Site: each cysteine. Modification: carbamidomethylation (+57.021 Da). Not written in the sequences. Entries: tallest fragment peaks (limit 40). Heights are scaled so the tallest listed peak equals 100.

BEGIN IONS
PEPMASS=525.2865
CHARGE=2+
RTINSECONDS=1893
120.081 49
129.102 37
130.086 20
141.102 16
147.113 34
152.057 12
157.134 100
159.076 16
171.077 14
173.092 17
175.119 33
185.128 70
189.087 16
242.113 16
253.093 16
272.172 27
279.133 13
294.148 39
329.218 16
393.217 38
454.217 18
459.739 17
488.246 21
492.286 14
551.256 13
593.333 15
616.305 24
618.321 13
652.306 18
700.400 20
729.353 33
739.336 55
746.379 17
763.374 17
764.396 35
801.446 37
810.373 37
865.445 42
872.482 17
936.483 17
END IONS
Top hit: LATGNTVVM[Oxidation]K - 99%
PTMs: oxidation on M9; Formula: C44H80N12O15S; Precursor mass error: -0.2 ppm; Intensity explained: 57%; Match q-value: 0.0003; Source protein: Aldehyde dehydrogenase X, mitochondrial (ALDH1B1, P30837); Protein positions: 200-209; Precursor neutral mass: 1048.558 Da; Cleavage: one end was not made by the enzyme; Stretches of unproven order: G4-N5
Ion assignments: 129.102 = y1-H2O | 130.086 = y1-NH3 | 147.113 = y1 | 157.134 = a2 | 159.076 = internal-TG | 173.092 = internal-AT | 185.128 = b2 | 294.148 = y2 | 329.218 = y3-CH4SO | 393.217 = y3 | 459.739 = y9-H2O 2+ | 492.286 = y4 | 593.333 = y5 | 700.400 = y7-CH4SO | 746.379 = y7-H2O | 764.396 = y7 | 801.446 = y8-CH4SO | 865.445 = y8 | 872.482 = y9-CH4SO | 936.483 = y9

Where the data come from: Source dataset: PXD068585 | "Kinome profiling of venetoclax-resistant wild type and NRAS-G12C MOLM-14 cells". The biological material was derived from Homo sapiens. Experimental condition: strain: MOLM-14; material: cells; genotype: NRAS G12C; extract: multiplexed kinase inhibitor bead enrichment. Digestion was done with trypsin. Instrument and fragmentation method: Q Exactive HF, HCD.